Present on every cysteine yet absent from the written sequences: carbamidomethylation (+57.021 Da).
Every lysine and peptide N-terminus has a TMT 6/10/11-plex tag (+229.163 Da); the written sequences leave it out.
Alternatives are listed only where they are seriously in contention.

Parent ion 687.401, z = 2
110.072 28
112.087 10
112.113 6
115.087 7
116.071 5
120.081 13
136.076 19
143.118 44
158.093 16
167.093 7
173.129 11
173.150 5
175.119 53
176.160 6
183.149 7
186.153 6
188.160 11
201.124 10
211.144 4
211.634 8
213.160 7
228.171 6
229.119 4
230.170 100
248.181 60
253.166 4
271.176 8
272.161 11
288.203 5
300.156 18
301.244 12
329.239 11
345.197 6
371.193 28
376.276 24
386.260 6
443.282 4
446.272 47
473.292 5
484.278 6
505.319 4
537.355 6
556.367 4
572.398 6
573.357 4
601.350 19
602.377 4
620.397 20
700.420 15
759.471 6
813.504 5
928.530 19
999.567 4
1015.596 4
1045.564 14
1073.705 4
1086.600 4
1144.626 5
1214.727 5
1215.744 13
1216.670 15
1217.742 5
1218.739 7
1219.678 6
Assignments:
  175.119 y1
  288.203 y2
  446.272 y4
  1045.564 y10
  329.239 b1
  386.260 b2
  473.292 b3
  601.350 b4
  700.420 b5
  813.504 b6
  928.530 b7
  999.567 b8
  1086.600 b9
  158.093 y1-NH3
  271.176 y2-NH3
  301.244 a1
  573.357 a4
  272.161 int. ASL
  300.156 int. LDA
  112.087 Imm-R-NH3
  230.170 cleaved tag
Call: VGSQVLDASLR (secure)
Theoretical neutral mass: 1372.7877 Da; Explained intensity: 46%; Protein match: ATP synthase subunit delta (atpH, Q31RF2); Measured neutral mass: 1372.787 Da; Stretches of unproven order: none

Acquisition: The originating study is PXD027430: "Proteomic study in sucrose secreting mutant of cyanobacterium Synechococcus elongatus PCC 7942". Material from Synechococcus elongatus PCC 7942 = FACHB-805 was analysed. Sample details: strain: PCC 7942. Protease for the digest: trypsin. Instrument | Q Exactive HF.